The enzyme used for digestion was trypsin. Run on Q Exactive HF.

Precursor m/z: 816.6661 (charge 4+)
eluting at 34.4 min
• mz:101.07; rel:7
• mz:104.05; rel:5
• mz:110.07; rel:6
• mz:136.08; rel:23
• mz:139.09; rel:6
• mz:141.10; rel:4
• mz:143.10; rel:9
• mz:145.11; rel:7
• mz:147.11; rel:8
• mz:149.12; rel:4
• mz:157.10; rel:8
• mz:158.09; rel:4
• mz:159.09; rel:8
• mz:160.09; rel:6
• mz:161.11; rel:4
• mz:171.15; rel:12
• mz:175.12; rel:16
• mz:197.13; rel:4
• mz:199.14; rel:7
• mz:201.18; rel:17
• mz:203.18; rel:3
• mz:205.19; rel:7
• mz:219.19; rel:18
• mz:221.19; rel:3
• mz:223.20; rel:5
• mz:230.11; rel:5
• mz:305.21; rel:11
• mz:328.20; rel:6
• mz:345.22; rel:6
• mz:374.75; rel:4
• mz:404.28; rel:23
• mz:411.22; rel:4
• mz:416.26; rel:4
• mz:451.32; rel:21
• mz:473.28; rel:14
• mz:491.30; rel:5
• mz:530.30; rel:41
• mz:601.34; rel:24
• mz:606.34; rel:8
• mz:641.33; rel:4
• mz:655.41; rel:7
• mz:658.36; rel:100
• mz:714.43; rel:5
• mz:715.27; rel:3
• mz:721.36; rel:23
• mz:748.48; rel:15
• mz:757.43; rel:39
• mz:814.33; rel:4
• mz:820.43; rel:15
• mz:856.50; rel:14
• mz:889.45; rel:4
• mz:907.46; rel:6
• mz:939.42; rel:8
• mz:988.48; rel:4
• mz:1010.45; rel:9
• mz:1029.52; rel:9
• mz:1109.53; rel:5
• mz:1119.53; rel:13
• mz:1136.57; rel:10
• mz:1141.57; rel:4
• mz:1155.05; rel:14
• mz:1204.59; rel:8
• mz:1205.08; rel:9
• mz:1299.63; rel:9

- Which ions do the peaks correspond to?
  y1 +R (175.12) | y3 +GL (345.22) | y4 +A (416.26) | y5 +G (473.28) | y6 +G (530.30) | y7 +A (601.34) | y8 +G (658.36) | y9 +V (757.43) | y10 +V (856.50) | b1 +[iTRAQ8plex]-V (404.28) | b3 +SD (606.34) | b4 +D (721.36) | b5 +V (820.43) | b6 +S (907.46) | b8 +TQ (1136.57) | b9 +Y (1299.63) | b15^2+ (988.48) | b17^2+ +FD (1119.53) | b18^2+ +A (1155.05) | b19^2+ +V (1204.59) | y1-NH3 (158.09) | y3-NH3 (328.20) | y8-NH3 (641.33) | b6-H2O (889.45) | internal VG (157.10) | internal VV-CO (171.15) | internal PV (197.13) | internal VV (199.14) | internal TQ (230.11) | internal PVVD (411.22) | immonium Q (101.07) | immonium H (110.07) | immonium Y (136.08) | intact tag (305.21)

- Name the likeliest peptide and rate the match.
  [iTRAQ8plex]-VSDDVSTQYPVVDHEFDAVVVGAGGAGLR
Confidence in the match: near certain, 99%

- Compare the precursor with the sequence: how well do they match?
  Theoretical m/z 816.6676; mass error -1.8 ppm.

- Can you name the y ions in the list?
  y1, y3, y4, y5, y6, y7, y8, y9 and y10.

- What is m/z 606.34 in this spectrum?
  m/z 606.34: b3, the first 3 residues (VSD), charge 1+.